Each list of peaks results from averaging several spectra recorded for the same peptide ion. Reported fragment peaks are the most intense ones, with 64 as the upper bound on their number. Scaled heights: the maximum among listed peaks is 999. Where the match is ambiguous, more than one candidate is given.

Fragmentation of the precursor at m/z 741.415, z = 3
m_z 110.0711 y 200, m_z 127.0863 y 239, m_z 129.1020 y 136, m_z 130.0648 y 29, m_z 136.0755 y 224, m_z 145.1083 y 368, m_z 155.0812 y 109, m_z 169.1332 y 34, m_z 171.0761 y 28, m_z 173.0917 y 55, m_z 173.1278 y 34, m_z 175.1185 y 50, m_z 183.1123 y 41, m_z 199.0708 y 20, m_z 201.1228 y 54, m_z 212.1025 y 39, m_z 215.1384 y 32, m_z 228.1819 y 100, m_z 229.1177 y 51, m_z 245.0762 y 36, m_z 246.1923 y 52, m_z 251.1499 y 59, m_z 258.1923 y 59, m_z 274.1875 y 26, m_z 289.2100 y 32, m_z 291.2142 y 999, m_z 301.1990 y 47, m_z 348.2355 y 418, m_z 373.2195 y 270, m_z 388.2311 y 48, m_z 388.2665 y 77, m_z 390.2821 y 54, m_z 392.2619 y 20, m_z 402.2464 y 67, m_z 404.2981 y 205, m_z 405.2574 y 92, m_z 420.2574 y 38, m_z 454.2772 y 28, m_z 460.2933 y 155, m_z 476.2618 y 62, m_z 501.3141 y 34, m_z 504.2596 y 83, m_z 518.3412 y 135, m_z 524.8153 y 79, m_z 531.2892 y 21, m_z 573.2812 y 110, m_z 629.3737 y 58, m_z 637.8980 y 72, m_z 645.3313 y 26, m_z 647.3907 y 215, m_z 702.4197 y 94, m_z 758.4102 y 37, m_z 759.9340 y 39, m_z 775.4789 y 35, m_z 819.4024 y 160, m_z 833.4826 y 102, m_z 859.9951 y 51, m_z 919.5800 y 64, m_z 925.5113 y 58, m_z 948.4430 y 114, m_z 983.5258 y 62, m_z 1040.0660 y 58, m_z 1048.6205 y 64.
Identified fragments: 291.2142 -> y1 | 404.2981 -> y2 | 518.3412 -> y3 | 919.5800 -> y5 | 460.2933 -> y5²⁺ | 1048.6205 -> y6 | 524.8153 -> y6²⁺ | 637.8980 -> y8²⁺ | 702.4197 -> y9²⁺ | 759.9340 -> y10²⁺ | 859.9951 -> y12²⁺ | 925.5113 -> y13²⁺ | 258.1923 -> b1 | 373.2195 -> b2 | 504.2596 -> b3 | 819.4024 -> b6 | 948.4430 -> b7 | 274.1875 -> y1-NH3 | 501.3141 -> y3-NH3 | 629.3737 -> y4-H2O | 573.2812 -> b4-H2O | 476.2618 -> a3 | 173.1278 -> SL-CO internal | 183.1123 -> SL-H2O internal | 201.1228 -> SL internal | 229.1177 -> LD internal | 245.0762 -> DE internal | 402.2464 -> EK[iTRAQ4plex] internal | 531.2892 -> EK[iTRAQ4plex]E internal | 645.3313 -> EK[iTRAQ4plex]EN internal | 145.1083 -> tag ion
Call: [iTRAQ4plex]-IDMSLDELIEK[iTRAQ4plex]ENIK[iTRAQ4plex]
How sure: 0.99
Modified residues: an iTRAQ 4-plex tag on the N-terminus, an iTRAQ 4-plex tag on K11 and an iTRAQ 4-plex tag on K15; Elemental formula: C89[13C]9H168N21[15N]3O31S; Intensity explained: 57%; Backbone bonds with an ion: 11 of 14

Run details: The sample was taken from Plasmodium falciparum. Fragmentation = HCD.